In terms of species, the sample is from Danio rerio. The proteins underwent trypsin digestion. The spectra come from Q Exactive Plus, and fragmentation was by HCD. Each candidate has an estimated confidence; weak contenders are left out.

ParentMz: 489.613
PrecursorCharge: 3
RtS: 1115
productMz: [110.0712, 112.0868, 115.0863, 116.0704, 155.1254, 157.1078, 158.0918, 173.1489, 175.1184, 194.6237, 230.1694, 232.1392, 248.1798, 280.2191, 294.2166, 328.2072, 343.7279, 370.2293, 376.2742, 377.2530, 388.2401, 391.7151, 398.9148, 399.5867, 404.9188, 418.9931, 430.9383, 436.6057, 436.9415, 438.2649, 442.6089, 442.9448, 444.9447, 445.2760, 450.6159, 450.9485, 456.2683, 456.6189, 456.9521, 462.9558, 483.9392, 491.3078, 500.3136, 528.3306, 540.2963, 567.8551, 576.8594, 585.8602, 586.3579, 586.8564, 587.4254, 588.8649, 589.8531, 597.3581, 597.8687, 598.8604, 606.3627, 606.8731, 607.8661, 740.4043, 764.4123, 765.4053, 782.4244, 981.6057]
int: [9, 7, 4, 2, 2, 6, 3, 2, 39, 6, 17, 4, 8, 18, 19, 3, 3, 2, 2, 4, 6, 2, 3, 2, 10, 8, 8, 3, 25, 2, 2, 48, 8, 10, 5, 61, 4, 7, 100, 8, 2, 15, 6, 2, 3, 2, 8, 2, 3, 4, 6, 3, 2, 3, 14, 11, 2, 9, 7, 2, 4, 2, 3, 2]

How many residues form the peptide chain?
It has 8 residues.

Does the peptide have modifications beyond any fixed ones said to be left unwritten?
Yes, specifically a TMT 6/10/11-plex tag on the N-terminus, a TMT 6/10/11-plex tag on K1 and phosphorylation on S3.

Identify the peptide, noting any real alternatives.
[+229.1629]-K[+229.1629]PS[+79.9663]LDGRR
Match probability: 98%

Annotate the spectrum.
112.09 immonium R-NH3, 157.11 y1-H2O, 158.09 y1-NH3, 175.12 y1, 194.62 y3 2+, 230.17 whole tag, 294.22 b1 2+, 370.23 y3-H2O, 377.25 b3-H3PO4 2+, 388.24 y3, 391.72 y7-H3PO4 2+, 456.95 p-H3PO4 3+, 483.94 p-NH3 3+, 491.31 b5-H3PO4 2+, 540.30 b5 2+, 587.43 b1, 597.87 b7-H3PO4 2+, 782.42 y7-H3PO4, 981.61 b5-H3PO4

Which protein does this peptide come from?
Transcription elongation factor A protein 3 isoform X1 (tcea3, A0A8M2B4P3), residues 531 to 538.